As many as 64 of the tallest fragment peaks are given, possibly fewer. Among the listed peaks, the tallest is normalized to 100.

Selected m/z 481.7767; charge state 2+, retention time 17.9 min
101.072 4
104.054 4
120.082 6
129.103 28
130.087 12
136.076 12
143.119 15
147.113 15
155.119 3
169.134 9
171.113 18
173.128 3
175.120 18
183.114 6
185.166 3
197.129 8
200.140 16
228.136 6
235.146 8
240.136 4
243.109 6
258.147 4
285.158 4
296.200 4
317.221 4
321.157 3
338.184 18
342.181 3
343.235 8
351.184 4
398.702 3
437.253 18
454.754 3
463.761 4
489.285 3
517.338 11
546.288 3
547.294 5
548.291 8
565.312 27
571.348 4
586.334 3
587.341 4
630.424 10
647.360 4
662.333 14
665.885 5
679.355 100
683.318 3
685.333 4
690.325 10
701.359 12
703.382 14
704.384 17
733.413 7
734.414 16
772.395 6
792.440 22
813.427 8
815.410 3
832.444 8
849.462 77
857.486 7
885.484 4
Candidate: LGINQVYR
Posterior probability: 0.99
Theoretical neutral mass: 961.5345 Da
Precursor error: +4.5 ppm
Matched intensity: 55%
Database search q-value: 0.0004
Organism: Acididesulfobacillus acetoxydans
Neutral mass: 961.539 Da
Peak annotations: imm Q at 101.07; imm Y at 136.08; a2+ at 143.12; b2+ at 171.11; y1+ at 175.12; int IN-CO at 200.14; int IN at 228.14; int NQ at 243.11; int GIN at 285.16; y2-NH3+ at 321.16; y2+ at 338.18; int NQV at 342.18; y3+ at 437.25; y4-NH3+ at 548.29; y4+ at 565.31; y5-NH3+ at 662.33; y5+ at 679.36; y6+ at 792.44; y7+ at 849.46
Looks chimeric with: IDRENGKISLGLK (3+, m/z 481.62): y1+ at 147.11; y3+ at 317.22; y5+ at 517.34; y6+ at 630.42; b6+ at 685.33; b7+ at 813.43

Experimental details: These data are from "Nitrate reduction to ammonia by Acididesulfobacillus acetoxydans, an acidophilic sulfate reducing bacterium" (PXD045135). Derived from Acididesulfobacillus acetoxydans. Recorded for this sample: strain: DSM 29876; material: cells; medium: anoxic basal medium with glycerol and yeast extract; time: mid-exponential phase; treatment: nitrate as electron acceptor (20 mM nitrate). Cleavage enzyme: trypsin. Instrument: Orbitrap Exploris 480; fragmentation: HCD.